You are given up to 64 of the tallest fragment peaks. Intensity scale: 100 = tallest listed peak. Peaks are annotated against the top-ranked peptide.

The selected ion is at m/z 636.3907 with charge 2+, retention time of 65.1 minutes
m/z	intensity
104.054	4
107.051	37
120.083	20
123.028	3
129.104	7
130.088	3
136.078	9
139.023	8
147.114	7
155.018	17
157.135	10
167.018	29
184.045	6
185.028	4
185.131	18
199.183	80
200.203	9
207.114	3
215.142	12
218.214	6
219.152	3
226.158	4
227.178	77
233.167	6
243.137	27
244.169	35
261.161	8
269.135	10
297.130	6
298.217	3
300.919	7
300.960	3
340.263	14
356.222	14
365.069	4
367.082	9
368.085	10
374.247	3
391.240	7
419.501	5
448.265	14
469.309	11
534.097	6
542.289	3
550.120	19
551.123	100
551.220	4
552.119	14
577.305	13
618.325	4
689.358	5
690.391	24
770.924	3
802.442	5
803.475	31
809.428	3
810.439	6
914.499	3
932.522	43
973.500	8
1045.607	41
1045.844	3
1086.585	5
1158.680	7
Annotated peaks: {"199.183": "a2+", "227.178": "b2+", "932.522": "y8+", "1045.607": "y9+", "244.169": "y2+", "803.475": "y7+", "243.137": "int. IE", "690.391": "y6+", "120.083": "imm F", "340.263": "b3+", "356.222": "int. LIE", "448.265": "y4+", "577.305": "y5+", "215.142": "int. IE-CO", "469.309": "b4+", "129.104": "y1-H2O+", "147.114": "y1+", "391.240": "y3+", "226.158": "y2-H2O+", "130.088": "y1-NH3+"}
Top hit: LLIEILEGFPK (confidence 99%)
PTMs: none | Monoisotopic mass: 1270.7537 Da | Error: +10.3 ppm | Bond coverage: 9 of 10 | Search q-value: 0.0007 | Protein match: Uncharacterized protein (RAK27_16200, A0AAW9K6F8) | Residues whose order the peaks leave open: none

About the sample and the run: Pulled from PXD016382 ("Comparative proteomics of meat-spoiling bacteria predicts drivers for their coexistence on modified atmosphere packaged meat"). Protease for the digest: trypsin. Mass spectrometer Q Exactive HF-X, fragmentation HCD.